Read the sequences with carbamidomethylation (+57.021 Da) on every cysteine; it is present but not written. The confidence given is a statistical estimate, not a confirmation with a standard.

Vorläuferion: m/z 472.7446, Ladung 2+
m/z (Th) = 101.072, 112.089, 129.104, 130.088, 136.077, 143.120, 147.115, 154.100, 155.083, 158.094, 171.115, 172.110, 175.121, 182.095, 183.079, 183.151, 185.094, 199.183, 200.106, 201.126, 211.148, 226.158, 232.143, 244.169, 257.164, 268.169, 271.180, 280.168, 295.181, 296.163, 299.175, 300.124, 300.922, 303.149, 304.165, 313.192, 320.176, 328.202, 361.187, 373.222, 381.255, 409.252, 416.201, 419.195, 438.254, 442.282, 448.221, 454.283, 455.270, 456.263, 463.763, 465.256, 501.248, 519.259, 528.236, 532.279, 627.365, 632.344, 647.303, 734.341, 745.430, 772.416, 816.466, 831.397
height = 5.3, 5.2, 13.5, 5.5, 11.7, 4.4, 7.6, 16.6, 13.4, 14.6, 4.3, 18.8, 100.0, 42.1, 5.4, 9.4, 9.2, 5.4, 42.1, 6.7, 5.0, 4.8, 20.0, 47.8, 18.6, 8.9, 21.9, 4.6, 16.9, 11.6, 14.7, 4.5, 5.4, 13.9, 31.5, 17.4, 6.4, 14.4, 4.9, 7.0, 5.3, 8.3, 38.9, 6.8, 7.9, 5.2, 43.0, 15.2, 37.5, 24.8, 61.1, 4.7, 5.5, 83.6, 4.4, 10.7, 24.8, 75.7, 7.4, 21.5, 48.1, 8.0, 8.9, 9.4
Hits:
1. LPSDIN(+0.98)ER - 0.99
Modifications: deamidation on N6
Molecular formula: C39H65N11O16
Monoisotopic mass: 943.4611 Da
Cleavages seen: 7 of 7
Precursor neutral mass: 943.475 Da
Residues the ladder does not order: none
Assignments: 175.12 [y1]; 416.20 [y7 2+]; 304.17 [y2]; 734.34 [y6]; 158.09 [y1-NH3]; 532.28 [y4]; 831.40 [y7]; 183.15 [a2]; 647.30 [y5]; 419.20 [y3]; 112.09 [imm R-NH3]; 211.15 [b2]; 280.17 [b3-H2O]; 300.12 [int PSD]; 528.24 [int PSDIN(+0.98)]

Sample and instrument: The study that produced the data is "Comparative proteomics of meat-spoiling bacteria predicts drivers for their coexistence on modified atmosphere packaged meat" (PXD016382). Enzyme: trypsin. Acquired on Q Exactive HF-X with HCD.